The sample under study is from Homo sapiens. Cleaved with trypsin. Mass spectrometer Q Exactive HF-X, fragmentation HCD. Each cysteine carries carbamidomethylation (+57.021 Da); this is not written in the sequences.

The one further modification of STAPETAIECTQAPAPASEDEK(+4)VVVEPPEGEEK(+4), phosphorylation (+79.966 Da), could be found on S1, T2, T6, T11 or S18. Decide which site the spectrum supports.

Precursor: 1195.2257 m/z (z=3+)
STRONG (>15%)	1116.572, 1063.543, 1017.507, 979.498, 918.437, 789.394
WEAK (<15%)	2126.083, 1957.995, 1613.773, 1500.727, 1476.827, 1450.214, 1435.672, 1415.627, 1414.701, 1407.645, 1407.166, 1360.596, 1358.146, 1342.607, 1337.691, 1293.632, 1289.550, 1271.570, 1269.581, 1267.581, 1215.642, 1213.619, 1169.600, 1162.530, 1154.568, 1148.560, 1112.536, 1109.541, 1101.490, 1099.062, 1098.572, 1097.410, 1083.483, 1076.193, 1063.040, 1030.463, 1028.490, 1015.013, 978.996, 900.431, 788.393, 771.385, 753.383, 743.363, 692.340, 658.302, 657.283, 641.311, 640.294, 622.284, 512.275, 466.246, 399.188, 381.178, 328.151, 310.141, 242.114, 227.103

Fits S18, not T11: y_18^2 at 1028.490, y_20^2 at 1112.536 and b_13 at 1360.596. There is a fit between b_7 at 658.302, y_18^2 at 1028.490 and y_20^2 at 1112.536 and S18, and none between b_7 at 658.302, y_18^2 at 1028.490 and y_20^2 at 1112.536 and T6. Compatible with b_7 at 658.302, y_18^2 at 1028.490 and y_20^2 at 1112.536: S18. Not compatible: T2. STAPETAIECTQAPAPAS(ph)EDEK(+4)VVVEPPEGEEK(+4), modified at S18.

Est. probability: 0.99
Peak annotations:
  466.246 y_4
  692.340 y_6
  789.394 y_7
  918.437 y_8
  1017.507 y_9
  1116.572 y_10
  1215.642 y_11
  1476.827 y_13
  1028.490 y_18^2
  1112.536 y_20^2
  1342.607 y_24^2
  658.302 b_7
  771.385 b_8
  900.431 b_9
  1289.550 b_12
  1360.596 b_13
  1098.572 y_10-H2O
  1957.995 y_18-H3PO4
  979.498 y_18-H3PO4^2
  1015.013 y_19-H3PO4^2
  2126.083 y_20-H3PO4
  1063.543 y_20-H3PO4^2
  1099.062 y_21-H3PO4^2
  1213.619 y_23-H3PO4^2
  1293.632 y_24-H3PO4^2
  1358.146 y_25-H3PO4^2
  1414.701 y_26-H3PO4^2
  1450.214 y_27-H3PO4^2
  1500.727 y_28-H3PO4^2
  1613.773 y_30-H3PO4^2
  242.114 b_3-H2O
  640.294 b_7-H2O
  753.383 b_8-H2O
  1271.570 b_12-H2O
  227.103 internal PE
  310.141 internal PET-H2O
  328.151 internal PET
  381.178 internal PPEG
  399.188 internal TAPE
  512.275 internal PETAI
  641.311 internal PETAIE